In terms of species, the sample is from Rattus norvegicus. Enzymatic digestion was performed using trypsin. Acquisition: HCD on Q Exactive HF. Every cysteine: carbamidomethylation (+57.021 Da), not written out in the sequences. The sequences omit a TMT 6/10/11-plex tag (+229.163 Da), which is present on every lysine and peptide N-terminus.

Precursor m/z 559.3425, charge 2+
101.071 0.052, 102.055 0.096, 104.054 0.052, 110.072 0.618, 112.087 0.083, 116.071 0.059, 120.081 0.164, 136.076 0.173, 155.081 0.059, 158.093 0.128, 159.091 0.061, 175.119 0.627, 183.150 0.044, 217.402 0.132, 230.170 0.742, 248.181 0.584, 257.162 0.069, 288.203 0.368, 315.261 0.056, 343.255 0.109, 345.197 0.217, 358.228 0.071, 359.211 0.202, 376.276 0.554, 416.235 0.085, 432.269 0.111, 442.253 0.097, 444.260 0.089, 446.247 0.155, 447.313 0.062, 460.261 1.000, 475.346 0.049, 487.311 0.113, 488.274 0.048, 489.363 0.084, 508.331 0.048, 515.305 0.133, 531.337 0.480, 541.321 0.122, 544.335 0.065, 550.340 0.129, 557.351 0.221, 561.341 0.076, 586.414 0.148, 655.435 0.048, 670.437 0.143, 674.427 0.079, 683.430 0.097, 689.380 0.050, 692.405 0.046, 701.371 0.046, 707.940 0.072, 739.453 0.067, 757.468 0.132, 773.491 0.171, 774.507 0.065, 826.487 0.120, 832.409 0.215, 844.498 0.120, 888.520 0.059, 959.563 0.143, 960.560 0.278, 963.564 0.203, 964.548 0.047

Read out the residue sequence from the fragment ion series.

Neutral precursor mass: 1116.670 Da, from m/z 559.3425 at charge 2+.

The y ladder begins at 19.018 (water plus a proton) and is read from the C-terminus:
y1 175.119: +156.101 = R
y? 561.341: +386.222 = a gap of unknown composition
y? 674.427: +113.086 = L/I
y? 773.491: +99.064 = V
The whole peptide (MH+) lies 344.19 above the last y ion, matching D with the terminal +229.16

b series, read from the N-terminus, starting from a proton (1.007):
b1 345.197: +344.190 = D with the terminal +229.16
b3 557.351: +212.154 = maybe L/I + V; order not shown
b4 670.437: +113.086 = L/I
b5 757.468: +87.031 = S
b6 844.498: +87.030 = S
Remainder from the last b ion to MH+ minus water: 255.17 = maybe R + V; order not shown

From b 844.498, y 175.119 and the neutral mass: 99.07 = V

DVLLSSVR, calculated mass 1116.671 Da, is the peptide that was matched. The mass differences alone cannot distinguish L from I.

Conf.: high, 99%
Fragment ions: y1 175.119; y5 561.341; y6 674.427; y7 773.491; b1 345.197; b3 557.351; b4 670.437; b5 757.468; b6 844.498; y1-NH3 158.093; y2-NH3 257.162; b5-H2O 739.453; b6-H2O 826.487; precursor-H2O++ 550.340; Imm-R-NH3 112.087; whole tag 230.170